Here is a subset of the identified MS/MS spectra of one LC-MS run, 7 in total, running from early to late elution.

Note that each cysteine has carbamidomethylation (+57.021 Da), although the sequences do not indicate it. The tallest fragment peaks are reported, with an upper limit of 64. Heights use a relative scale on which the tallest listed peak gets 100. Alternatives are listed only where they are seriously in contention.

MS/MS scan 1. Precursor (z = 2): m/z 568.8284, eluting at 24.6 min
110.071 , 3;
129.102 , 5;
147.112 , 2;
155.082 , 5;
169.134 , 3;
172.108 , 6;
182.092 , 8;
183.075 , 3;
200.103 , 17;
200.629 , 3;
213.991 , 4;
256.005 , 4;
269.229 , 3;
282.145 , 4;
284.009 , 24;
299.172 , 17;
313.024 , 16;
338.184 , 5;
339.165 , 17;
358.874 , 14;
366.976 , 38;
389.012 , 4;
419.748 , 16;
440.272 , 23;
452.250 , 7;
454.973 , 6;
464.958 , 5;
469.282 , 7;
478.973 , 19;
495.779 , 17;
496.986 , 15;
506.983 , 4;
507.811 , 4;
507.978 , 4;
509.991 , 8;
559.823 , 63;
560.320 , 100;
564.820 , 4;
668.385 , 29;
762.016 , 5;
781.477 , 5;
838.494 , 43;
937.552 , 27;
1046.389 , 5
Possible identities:
* QAVGLVEHRK (confidence 0.99)
Molecular formula: C49H85N17O14
Species: Homo sapiens
Interpreted peaks:
110.071  Imm-H
129.102  y1-H2O
147.112  y1
172.108  a2
182.092  b2-H2O
183.075  b2-NH3
200.103  b2
282.145  b3-NH3
299.172  b3
338.184  b4-H2O
339.165  b4-NH3
419.748  y7^2
440.272  y3
452.250  b5-NH3
469.282  b5
495.779  b9^2
559.823  p-H2O^2
560.320  p-NH3^2
668.385  y5
781.477  y6
838.494  y7
937.552  y8

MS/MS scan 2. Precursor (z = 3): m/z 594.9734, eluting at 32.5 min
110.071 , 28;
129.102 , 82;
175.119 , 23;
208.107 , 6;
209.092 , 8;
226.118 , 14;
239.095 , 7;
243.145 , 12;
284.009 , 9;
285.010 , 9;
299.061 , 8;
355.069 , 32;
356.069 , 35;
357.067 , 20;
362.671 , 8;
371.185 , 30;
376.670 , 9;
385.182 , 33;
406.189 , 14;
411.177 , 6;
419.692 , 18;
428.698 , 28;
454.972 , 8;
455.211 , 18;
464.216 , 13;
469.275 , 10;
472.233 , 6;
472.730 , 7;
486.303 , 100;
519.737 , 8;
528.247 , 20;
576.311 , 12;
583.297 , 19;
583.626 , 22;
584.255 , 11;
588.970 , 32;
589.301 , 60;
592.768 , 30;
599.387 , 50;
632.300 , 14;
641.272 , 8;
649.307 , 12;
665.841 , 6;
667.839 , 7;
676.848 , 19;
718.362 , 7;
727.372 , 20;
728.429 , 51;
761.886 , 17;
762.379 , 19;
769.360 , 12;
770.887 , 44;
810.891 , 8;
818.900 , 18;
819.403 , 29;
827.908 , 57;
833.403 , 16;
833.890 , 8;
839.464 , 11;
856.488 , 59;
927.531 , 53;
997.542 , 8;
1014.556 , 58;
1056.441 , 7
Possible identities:
* KNSTGSGHSAQELPTIR (confidence 0.99)
Molecular formula: C73H123N25O27
Species: Homo sapiens
Interpreted peaks:
110.071  Imm-H
175.119  y1
226.118  b2-NH3
243.145  b2
376.670  b8-NH3^2
385.182  b8^2
419.692  b9-H2O^2
428.698  b9^2
455.211  b10-H2O^2
464.216  b10^2
469.275  y4-NH3
486.303  y4
519.737  b11-NH3^2
528.247  b11^2
576.311  y10^2
584.255  b12-NH3^2
588.970  p-H2O^3
589.301  p-NH3^3
592.768  b12^2
599.387  y5
632.300  b7
649.307  b13^2
667.839  y13-H2O^2
676.848  y13^2
718.362  y14-H2O^2
727.372  y14^2
728.429  y6
761.886  y15-H2O^2
762.379  y15-NH3^2
769.360  b8
770.887  y15^2
818.900  y16-H2O^2
819.403  y16-NH3^2
827.908  y16^2
839.464  y7-NH3
856.488  y7
927.531  y8
1014.556  y9

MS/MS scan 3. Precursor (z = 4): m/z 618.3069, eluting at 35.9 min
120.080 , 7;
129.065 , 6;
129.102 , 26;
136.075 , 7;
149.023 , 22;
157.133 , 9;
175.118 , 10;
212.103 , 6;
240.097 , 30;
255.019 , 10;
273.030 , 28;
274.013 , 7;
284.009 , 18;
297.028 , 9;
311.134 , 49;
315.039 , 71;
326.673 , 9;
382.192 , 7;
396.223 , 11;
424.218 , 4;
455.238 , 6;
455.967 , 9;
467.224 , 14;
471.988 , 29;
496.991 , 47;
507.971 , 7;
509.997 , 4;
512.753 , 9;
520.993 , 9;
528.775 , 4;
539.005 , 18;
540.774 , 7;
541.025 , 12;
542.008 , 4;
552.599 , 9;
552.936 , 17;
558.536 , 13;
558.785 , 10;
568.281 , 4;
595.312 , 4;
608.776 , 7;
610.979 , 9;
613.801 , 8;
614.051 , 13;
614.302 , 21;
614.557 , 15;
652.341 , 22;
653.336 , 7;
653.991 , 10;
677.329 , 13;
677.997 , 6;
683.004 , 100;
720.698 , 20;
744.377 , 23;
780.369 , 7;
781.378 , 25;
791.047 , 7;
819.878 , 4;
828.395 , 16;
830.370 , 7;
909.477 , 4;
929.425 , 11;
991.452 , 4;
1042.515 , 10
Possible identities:
* (pyro)-QQAISEKDRGNGFFKEGKYER (confidence 0.99)
Molecular formula: C108H164N32O35
Species: Homo sapiens
Interpreted peaks:
120.080  Imm-F
136.075  Imm-Y
175.118  y1
212.103  a2
240.097  b2
311.134  b3
326.673  y5^2
382.192  y6-H2O^2
396.223  a4
424.218  b4
455.238  y7^2
467.224  y3
528.775  y8^2
540.774  y18^4
541.025  y18^4 M+1
558.536  y19^4
558.785  y19^4 M+1
568.281  y14^3
595.312  y4
610.979  y15^3
613.801  p-H2O^4
614.051  p-NH3^4
614.302  p-NH3^4 M+1
614.557  p-NH3^4 M+2
652.341  y5
653.991  y16^3
683.004  y17^3
720.698  y18^3
744.377  y19^3
781.378  y6
909.477  y7

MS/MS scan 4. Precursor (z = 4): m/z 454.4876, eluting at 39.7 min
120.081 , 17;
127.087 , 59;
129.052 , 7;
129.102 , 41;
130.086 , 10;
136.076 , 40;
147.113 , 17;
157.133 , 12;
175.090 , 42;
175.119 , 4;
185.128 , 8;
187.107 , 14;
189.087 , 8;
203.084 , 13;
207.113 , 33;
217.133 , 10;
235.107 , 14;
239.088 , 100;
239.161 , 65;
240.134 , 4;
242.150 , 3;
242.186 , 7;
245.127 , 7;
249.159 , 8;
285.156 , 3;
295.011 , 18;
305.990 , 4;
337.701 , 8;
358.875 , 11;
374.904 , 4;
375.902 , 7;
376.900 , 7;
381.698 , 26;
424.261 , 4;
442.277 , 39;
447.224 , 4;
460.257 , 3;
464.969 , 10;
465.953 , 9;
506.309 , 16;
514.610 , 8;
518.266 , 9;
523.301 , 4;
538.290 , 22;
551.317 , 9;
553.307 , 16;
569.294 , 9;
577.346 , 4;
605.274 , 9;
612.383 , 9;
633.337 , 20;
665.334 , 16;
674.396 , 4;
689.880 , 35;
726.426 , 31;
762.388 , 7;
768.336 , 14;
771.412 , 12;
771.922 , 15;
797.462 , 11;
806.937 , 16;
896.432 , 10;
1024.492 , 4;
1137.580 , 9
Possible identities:
* AMAYLKIQKYEEAEK (confidence 0.99)
Molecular formula: C82H131N19O25S
Species: Homo sapiens
Interpreted peaks:
129.102  y1-H2O
130.086  y1-NH3
136.076  Imm-Y
147.113  y1
175.090  a2
203.084  b2
460.257  b8^2
514.610  y12^3
538.290  y13^3
569.294  y9^2
605.274  y5
633.337  y10^2
689.880  y11^2
768.336  y6
771.412  y12^2
806.937  y13^2
896.432  y7
1024.492  y8
1137.580  y9

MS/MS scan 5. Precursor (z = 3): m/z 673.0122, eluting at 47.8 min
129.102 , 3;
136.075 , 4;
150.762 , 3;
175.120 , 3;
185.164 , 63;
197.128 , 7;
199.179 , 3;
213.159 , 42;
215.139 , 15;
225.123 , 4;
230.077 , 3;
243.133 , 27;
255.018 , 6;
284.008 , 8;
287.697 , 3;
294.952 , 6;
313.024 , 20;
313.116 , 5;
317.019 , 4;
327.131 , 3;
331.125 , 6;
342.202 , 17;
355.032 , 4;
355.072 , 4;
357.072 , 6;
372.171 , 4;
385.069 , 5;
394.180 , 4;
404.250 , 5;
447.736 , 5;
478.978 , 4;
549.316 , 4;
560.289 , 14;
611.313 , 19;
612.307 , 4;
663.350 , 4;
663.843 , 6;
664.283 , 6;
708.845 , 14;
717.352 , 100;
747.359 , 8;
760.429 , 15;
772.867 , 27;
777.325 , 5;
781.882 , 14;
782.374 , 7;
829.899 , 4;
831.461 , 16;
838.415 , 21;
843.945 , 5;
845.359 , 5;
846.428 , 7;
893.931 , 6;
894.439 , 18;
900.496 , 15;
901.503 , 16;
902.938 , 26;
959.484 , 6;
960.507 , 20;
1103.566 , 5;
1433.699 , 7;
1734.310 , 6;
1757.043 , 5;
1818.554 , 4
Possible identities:
* VLELEPN(deam)NFEATNELRK (confidence 0.95)
Molecular formula: C88H141N23O31
Species: Homo sapiens
Interpreted peaks:
129.102  y1-H2O
185.164  a2
213.159  b2
215.139  LE-CO internal
225.123  LE-H2O internal
230.077  N(deam)N internal
243.133  LE internal
327.131  PN(deam)N internal
342.202  b3
611.313  y10^2
708.845  y12-NH3^2
717.352  y12^2
760.429  y6
772.867  y13-H2O^2
781.882  y13^2
829.899  y14-NH3^2
831.461  y7
838.415  y14^2
893.931  y15-H2O^2
902.938  y15^2
959.484  y16^2
960.507  y8
1433.699  y12

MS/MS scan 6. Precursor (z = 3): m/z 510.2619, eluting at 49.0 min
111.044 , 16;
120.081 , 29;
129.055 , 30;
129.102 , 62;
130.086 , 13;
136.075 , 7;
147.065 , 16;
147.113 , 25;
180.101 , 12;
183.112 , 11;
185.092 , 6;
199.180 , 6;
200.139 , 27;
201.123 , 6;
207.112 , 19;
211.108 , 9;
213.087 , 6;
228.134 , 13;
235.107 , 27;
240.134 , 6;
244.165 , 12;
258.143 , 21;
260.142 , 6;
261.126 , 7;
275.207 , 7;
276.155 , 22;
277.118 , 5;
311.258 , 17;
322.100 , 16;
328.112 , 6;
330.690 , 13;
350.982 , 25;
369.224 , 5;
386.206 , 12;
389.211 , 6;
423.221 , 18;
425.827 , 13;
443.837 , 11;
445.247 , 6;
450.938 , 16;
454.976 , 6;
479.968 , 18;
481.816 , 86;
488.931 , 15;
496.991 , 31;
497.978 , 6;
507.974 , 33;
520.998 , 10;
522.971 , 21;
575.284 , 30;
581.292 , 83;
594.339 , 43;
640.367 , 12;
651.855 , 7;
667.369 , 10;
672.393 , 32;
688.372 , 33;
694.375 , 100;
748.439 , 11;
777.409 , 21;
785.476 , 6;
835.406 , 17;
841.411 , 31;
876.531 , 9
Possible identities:
* MKESVLM(ox)LASFEK (confidence 0.99)
Molecular formula: C67H113N15O21S2
Species: Homo sapiens
Interpreted peaks:
120.081  Imm-F
129.102  y1-H2O
130.086  y1-NH3
147.113  y1
258.143  y2-H2O
260.142  b2
276.155  y2
423.221  y3
445.247  LM(ox)LA internal
488.931  p-CH4SO^3
575.284  b5
581.292  y5
688.372  b6
694.375  y6
777.409  y7-CH4SO
835.406  b7
841.411  y7

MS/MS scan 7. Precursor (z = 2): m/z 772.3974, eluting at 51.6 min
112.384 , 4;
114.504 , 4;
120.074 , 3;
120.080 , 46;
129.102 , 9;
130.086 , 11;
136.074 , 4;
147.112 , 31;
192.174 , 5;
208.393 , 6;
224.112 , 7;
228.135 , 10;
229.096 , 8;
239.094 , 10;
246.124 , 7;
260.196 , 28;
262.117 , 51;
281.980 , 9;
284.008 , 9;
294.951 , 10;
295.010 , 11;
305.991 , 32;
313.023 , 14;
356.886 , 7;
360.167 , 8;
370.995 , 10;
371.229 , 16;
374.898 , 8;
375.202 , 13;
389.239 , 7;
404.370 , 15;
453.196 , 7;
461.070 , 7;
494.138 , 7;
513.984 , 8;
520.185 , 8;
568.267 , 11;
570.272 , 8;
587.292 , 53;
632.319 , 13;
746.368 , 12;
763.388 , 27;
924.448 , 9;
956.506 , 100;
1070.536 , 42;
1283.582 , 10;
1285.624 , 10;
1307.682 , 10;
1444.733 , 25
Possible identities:
* (ac)-GFNLNPLNQDELK (confidence 0.90)
Molecular formula: C68H106N18O23
Species: Homo sapiens
Interpreted peaks:
120.080  Imm-F
129.102  y1-H2O
130.086  y1-NH3
147.112  y1
228.135  NL internal
229.096  b2-H2O
260.196  y2
262.117  FN internal
371.229  y3-H2O
375.202  FNL internal
389.239  y3
568.267  PLNQD internal
570.272  b5-H2O
632.319  y5
746.368  y6
763.388  p-H2O^2
956.506  y8
1070.536  y9
1444.733  y12

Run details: Material from Homo sapiens was analysed. Proteolytic enzyme: trypsin. Dissociation method: HCD.